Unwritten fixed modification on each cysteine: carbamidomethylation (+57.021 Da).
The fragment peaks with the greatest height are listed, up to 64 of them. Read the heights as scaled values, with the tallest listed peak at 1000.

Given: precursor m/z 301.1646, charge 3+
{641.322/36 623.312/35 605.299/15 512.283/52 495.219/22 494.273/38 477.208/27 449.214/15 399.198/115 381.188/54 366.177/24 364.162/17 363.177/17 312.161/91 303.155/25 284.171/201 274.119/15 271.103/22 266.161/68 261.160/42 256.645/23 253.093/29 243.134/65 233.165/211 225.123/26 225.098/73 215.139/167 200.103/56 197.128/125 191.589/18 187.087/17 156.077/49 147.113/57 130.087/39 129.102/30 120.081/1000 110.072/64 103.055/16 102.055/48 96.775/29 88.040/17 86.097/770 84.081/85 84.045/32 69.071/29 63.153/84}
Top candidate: IEFIHDK (75%) / IEFIDHK (20%)
The order of two neighbouring residues is in doubt.
Identified fragments (first sequence):
84.05 imm E-18
84.08 imm K-17
86.10 imm L/I
88.04 imm D
102.06 imm E
110.07 imm H
120.08 imm F
129.10 y1-18
130.09 y1-17
147.11 y1
191.59 y3-17(2+)
200.10 y3(2+)
215.14 a2
225.10 internal HD-28
225.12 b2-18
233.17 internal FI-28
243.13 b2
253.09 internal HD
256.65 y4(2+)
261.16 internal FI
366.18 internal IHD
381.19 y3-18
399.20 y3
494.27 y4-18
512.28 y4

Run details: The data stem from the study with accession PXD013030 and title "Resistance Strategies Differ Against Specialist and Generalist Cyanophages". The sample: organism: Synechococcus; treatment: cyanophage infection. Protein digestion was performed with trypsin. Instrument and fragmentation method: Q Exactive, HCD.